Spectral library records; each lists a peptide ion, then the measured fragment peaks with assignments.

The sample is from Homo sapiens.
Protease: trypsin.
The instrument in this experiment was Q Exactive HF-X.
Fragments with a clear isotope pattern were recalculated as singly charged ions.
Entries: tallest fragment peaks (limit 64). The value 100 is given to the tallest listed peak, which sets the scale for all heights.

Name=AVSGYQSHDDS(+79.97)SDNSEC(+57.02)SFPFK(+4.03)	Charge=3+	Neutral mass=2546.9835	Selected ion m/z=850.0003
# peak_mz | Rel. Int. | Ion
2279.910 | 100 | y20-H3PO4
395.259 | 87 | y3
789.391 | 40 | y6
2376.887 | 38 | 
2280.881 | 36 | 
1600.822 | 33 | 
1131.950 | 28 | 
1005.467 | 27 | y8
278.192 | 27 | 
2262.868 | 24 | 
2192.872 | 24 | y19-H3PO4
1119.506 | 22 | y9
1698.798 | 21 | 
2260.906 | 20 | 
542.328 | 17 | y4
918.435 | 17 | y7
1100.553 | 17 | 
2244.869 | 17 | 
629.359 | 15 | y5
1502.848 | 15 | 
890.326 | 14 | 
1620.653 | 14 | y14-H3PO4
775.301 | 13 | 
1844.735 | 13 | y16-H3PO4
2359.861 | 12 | y20-H2O
1161.408 | 11 | 
1955.762 | 11 | 
217.134 | 11 | internal FP-CO
959.350 | 10 | 
298.206 | 10 | y2
1885.667 | 10 | 
919.454 | 10 | 
245.129 | 10 | internal FP
1199.539 | 9 | 
1505.617 | 9 | y13-H3PO4
1190.439 | 9 | b21-H2O++
1139.991 | 9 | 
394.253 | 8 | 
1826.722 | 8 | 
1275.452 | 8 | 
1259.393 | 8 | 
2135.851 | 7 | y18-H3PO4
2174.846 | 7 | 
258.145 | 7 | b3
1323.635 | 7 | 
2297.918 | 7 | 
660.271 | 7 | 
2118.842 | 6 | 
1965.610 | 6 | 
1942.711 | 6 | y16
1855.689 | 6 | y15
879.352 | 5 | y15-H3PO4++
2289.827 | 5 | 
1122.449 | 5 | 
387.186 | 5 | 
377.248 | 5 | y3-H2O
642.264 | 5 | 
1321.578 | 5 | y11
308.125 | 5 | internal SGY
1234.560 | 5 | 
1181.419 | 4 | 
1031.495 | 4 | 
391.233 | 4 | 
1002.587 | 4 | 
How sure: 85%
Other possibilities: AVSGYQSHDDSS(+79.97)DNSEC(+57.02)SFPFK(+4.03), probability 15%